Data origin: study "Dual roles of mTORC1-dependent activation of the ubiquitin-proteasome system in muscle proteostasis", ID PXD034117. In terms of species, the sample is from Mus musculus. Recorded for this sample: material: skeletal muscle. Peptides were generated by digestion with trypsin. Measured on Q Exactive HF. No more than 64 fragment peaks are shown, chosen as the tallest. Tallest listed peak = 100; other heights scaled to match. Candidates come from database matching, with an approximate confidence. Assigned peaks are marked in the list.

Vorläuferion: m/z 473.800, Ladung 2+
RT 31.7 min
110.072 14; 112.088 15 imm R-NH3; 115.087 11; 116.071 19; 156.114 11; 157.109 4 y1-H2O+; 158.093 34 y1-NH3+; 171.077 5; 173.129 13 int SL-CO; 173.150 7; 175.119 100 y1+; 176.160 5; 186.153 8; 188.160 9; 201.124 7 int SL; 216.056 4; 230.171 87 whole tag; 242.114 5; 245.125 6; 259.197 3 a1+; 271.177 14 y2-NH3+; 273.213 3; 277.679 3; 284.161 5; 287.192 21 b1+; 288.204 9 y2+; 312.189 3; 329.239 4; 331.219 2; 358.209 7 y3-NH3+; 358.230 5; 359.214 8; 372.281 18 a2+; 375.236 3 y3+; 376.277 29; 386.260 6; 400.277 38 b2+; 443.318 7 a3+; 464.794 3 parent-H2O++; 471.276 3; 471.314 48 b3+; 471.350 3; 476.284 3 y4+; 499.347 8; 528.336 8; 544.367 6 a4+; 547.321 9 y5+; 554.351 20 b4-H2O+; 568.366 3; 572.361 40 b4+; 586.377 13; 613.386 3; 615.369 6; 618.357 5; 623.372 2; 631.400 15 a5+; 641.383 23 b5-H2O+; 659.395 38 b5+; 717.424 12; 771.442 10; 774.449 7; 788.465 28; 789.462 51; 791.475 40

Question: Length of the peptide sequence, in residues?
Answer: The peptide has 7 residues.

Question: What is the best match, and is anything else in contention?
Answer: (+229.16)-GLATSLR (prob. 99%)

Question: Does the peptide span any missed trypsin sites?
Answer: None were missed.

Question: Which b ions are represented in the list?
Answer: b1, b2, b3, b4 and b5.